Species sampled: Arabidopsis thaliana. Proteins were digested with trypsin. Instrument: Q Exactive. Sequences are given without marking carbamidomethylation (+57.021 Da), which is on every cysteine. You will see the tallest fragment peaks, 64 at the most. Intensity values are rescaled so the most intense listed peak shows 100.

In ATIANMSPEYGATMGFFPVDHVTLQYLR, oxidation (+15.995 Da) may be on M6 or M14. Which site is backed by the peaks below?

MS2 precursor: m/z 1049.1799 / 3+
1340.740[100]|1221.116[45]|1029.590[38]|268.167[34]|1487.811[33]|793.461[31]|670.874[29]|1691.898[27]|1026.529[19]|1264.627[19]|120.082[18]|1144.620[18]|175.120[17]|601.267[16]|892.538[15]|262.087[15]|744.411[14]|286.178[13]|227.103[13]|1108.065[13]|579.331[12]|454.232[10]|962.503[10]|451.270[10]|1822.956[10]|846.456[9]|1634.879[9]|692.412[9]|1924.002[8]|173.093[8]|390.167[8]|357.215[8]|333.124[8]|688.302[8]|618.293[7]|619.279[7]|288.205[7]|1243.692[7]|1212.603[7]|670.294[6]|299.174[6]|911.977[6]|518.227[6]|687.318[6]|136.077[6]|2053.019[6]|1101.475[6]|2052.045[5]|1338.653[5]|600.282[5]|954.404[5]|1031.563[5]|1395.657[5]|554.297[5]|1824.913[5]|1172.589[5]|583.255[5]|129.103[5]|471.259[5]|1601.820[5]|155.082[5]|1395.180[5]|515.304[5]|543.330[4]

y18(2+) at 1026.529, y21(2+) at 1221.116 and y22(2+) at 1264.627 will fit M6 but will not fit M14. ATIANM[Oxidation]SPEYGATMGFFPVDHVTLQYLR, modified at M6.

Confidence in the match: 99%
Identified fragments: 1340.740 [y11], 1221.116 [y21(2+)], 1029.590 [y8], 268.167 [b3-H2O], 1487.811 [y12], 793.461 [y6], 670.874 [y11(2+)], 1691.898 [y14], 1026.529 [y18(2+)], 1264.627 [y22(2+)], 120.082 [immonium F], 1144.620 [y9], 175.120 [y1], 601.267 [b6-NH3], 892.538 [y7], 262.087 [internal-NM[Oxidation]], 744.411 [y12(2+)], 286.178 [b3], 227.103 [internal-PE], 1108.065 [y19(2+)], 579.331 [y4], 454.232 [b5-NH3], 962.503 [y16(2+)], 451.270 [y3], 1822.956 [y15], 846.456 [y14(2+)], 1634.879 [y13], 692.412 [y5], 1924.002 [y16], 173.093 [b2], 390.167 [internal-PEY], 357.215 [b4], 333.124 [internal-ANM[Oxidation]], 688.302 [b7-NH3], 618.293 [b6], 619.279 [internal-PEYGAT], 288.205 [y2], 1243.692 [y10], 1212.603 [y21-NH3(2+)], 299.174 [internal-IAN], 911.977 [y15(2+)], 518.227 [internal-PEYGA], 687.318 [b7-H2O], 136.077 [immonium Y], 2052.045 [y18], 600.282 [b6-H2O], 554.297 [b6-CH4SO], 1172.589 [y20(2+)], 471.259 [b5], 155.082 [b2-H2O], 1395.180 [y24(2+)], 515.304 [y8(2+)]